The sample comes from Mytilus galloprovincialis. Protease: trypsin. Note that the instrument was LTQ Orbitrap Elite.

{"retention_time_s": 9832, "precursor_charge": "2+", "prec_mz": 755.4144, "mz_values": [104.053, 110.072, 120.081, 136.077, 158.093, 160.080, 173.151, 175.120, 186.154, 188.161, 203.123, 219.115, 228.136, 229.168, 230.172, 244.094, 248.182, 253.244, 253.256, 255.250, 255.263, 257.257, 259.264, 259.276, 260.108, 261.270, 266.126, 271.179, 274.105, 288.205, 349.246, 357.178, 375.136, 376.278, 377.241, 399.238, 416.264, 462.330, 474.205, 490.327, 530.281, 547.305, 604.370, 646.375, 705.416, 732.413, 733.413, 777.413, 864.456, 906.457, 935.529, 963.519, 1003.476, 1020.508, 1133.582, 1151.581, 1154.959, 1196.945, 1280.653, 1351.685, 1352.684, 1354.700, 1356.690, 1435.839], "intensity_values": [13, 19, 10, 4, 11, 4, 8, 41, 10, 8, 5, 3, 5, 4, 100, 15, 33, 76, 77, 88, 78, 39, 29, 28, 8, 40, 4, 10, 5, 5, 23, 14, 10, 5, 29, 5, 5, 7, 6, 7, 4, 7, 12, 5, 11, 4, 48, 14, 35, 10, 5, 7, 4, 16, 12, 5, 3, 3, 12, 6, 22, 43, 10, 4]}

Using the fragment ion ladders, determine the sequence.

Precursor at m/z 755.4144 and 2+, hence neutral mass 1508.814 Da.

y series, read from the C-terminus, beginning at water plus a proton (19.018):
y1 175.120: +156.102 = R
y2 288.205: +113.085 = L/I
y(n) 416.264: +128.059 = possibly Q, or A + G
y(n) 547.305: +131.041 = M
y(n) 646.375: +99.070 = V
y(n) 777.413: +131.038 = M
y(n) 906.457: +129.044 = E
y(n) 1020.508: +114.051 = N
y(n) 1133.582: +113.074 = L/I
End of the y ladder to MH+: 376.24 = F with the terminal +229.16

Here is the b series, read from the N-terminus and starting from a proton (1.007):
b1 377.241: +376.234 = F with the terminal +229.16
b2 490.327: +113.086 = L/I
b3 604.370: +114.043 = N
b4 733.413: +129.043 = E
b5 864.456: +131.043 = M
b6 963.519: +99.063 = V
b8 1151.581: +188.062 = possibly G + M, or S + T
Interval from the last b ion to the full peptide (MH+ less H2O): 340.23 = an unread stretch

The complement of y 416.264 lies 57.02 from b 1151.581: G
The complement of y 288.205 lies 71.04 from b 1151.581: A

Assigned peptide [TMT6plex]-FINEMVMGALR, theoretical mass 1508.805 Da. The steps do not tell L from I, so the letters chosen there are not shown by the ladders.

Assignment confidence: 0.99
Fragment ions: 104.05 = M immonium, 120.08 = F immonium, 158.09 = y1-NH3, 175.12 = y1, 230.17 = tag ion, 260.11 = internal MGA, 271.18 = y2-NH3, 288.21 = y2, 349.25 = a1, 357.18 = internal INE, 375.14 = internal NEM, 377.24 = b1, 399.24 = y4-NH3, 416.26 = y4, 462.33 = a2, 474.21 = internal NEMV, 490.33 = b2, 530.28 = y5-NH3, 547.31 = y5, 604.37 = b3, 646.38 = y6, 705.42 = a4, 733.41 = b4, 777.41 = y7, 864.46 = b5, 906.46 = y8, 935.53 = a6, 963.52 = b6, 1003.48 = y9-NH3, 1020.51 = y9, 1133.58 = y10, 1151.58 = b8